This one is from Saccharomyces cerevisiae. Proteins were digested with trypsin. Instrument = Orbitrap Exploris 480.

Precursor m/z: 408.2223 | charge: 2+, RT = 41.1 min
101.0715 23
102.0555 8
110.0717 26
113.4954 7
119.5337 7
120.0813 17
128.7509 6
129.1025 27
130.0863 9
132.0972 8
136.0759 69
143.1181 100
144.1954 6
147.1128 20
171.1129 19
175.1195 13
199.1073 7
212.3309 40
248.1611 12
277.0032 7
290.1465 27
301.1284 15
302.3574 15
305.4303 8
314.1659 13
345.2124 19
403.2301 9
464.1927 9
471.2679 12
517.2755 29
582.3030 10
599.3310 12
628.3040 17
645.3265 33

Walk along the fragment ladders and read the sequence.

With m/z 408.2223 and charge 2+, the precursor has a neutral mass of 814.430 Da.

The y ions, taken from the C-terminus, build up from water plus a proton (19.018):
y1 175.1195: +156.1017 = R
y2 290.1465: +115.0270 = perhaps D
y3 403.2301: +113.0836 = L/I
y4 517.2755: +114.0454 = N
y5 645.3265: +128.0510 = Q
Mass difference, last y ion to MH+: 170.11 = possibly A + V, or G + L/I (order not shown)

That gives <170.11>QNL<115.0270>R; these steps do not settle the rest. Any L could be I.

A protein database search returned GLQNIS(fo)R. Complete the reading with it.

GL accounts for the 170.11 gap (calc. 170.106).
S(fo) accounts for the 115.0270 gap (calc. 115.027).
The peptide's calculated mass is 814.430 Da.

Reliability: probable, 90%
Interpreted peaks: y1 at 175.1195; y2 at 290.1465; y3 at 403.2301; y4 at 517.2755; y5 at 645.3265; b2 at 171.1129; y5-NH3 at 628.3040; y5-H2O++ at 314.1659; a2 at 143.1181; immonium Q at 101.0715